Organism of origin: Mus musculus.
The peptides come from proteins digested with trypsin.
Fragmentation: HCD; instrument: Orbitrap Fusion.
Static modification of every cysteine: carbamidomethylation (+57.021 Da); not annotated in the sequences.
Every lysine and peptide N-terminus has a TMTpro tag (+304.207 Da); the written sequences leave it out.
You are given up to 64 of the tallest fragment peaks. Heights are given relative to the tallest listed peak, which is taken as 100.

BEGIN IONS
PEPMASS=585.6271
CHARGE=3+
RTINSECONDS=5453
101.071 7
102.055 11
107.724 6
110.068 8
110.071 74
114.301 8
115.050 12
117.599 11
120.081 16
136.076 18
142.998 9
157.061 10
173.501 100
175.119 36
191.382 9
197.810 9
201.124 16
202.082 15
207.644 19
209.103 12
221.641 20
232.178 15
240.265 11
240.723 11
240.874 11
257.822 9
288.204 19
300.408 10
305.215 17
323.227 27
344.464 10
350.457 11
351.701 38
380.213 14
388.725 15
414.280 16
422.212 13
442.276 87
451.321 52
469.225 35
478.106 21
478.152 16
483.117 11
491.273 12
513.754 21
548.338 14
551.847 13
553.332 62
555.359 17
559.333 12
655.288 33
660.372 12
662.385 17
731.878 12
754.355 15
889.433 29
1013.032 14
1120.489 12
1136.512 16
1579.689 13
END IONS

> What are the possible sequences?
{"HIM[Oxidation]GQNVADYMR": "near certain"}

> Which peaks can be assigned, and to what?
{"442.276": "b1", "110.071": "imm(H)", "351.701": "b3^2+", "175.119": "y1", "469.225": "y3", "655.288": "y5", "221.641": "b1^2+", "136.076": "imm(Y)", "305.215": "cleaved tag", "555.359": "b2", "414.280": "a1", "1136.512": "y10-CH4SO", "754.355": "y6", "380.213": "b4^2+", "101.071": "imm(Q)"}